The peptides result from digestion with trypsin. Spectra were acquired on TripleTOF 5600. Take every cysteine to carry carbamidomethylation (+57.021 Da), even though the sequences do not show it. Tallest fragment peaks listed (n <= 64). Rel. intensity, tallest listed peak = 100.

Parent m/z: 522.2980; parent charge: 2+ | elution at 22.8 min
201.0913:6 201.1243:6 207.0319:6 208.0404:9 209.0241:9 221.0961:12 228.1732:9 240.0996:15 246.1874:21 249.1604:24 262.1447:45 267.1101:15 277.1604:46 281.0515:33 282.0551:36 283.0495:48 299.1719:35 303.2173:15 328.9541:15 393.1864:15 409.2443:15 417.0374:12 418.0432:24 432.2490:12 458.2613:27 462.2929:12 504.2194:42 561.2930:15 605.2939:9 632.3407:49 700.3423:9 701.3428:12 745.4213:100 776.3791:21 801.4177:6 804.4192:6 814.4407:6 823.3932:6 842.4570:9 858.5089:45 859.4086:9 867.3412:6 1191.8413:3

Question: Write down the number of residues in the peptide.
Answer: 9 residues in total.

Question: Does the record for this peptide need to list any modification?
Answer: The answer is no.

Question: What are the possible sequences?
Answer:
1. NALIAEEKR [firm, 99%]

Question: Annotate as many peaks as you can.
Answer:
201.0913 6 unassigned
201.1243 6 unassigned
207.0319 6 unassigned
208.0404 9 unassigned
209.0241 9 unassigned
221.0961 12 unassigned
228.1732 9 unassigned
240.0996 15 unassigned
246.1874 21 unassigned
249.1604 24 unassigned
262.1447 45 unassigned
267.1101 15 unassigned
277.1604 46 unassigned
281.0515 33 unassigned
282.0551 36 unassigned
283.0495 48 unassigned
299.1719 35 b3
303.2173 15 y2
328.9541 15 unassigned
393.1864 15 unassigned
409.2443 15 unassigned
417.0374 12 unassigned
418.0432 24 unassigned
432.2490 12 y3
458.2613 27 unassigned
462.2929 12 unassigned
504.2194 42 unassigned
561.2930 15 y4
605.2939 9 unassigned
632.3407 49 y5
700.3423 9 unassigned
701.3428 12 unassigned
745.4213 100 y6
776.3791 21 unassigned
801.4177 6 unassigned
804.4192 6 unassigned
814.4407 6 unassigned
823.3932 6 unassigned
842.4570 9 unassigned
858.5089 45 y7
859.4086 9 unassigned
867.3412 6 unassigned
1191.8413 3 unassigned

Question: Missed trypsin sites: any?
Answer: 1: after K8.

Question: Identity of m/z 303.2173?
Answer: Ion: y2. m/z: 303.2173. Corresponds to the last 2 residues (KR), charge 1+.

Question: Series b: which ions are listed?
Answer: b3.

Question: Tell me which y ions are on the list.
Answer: y2, y3, y4, y5, y6 and y7.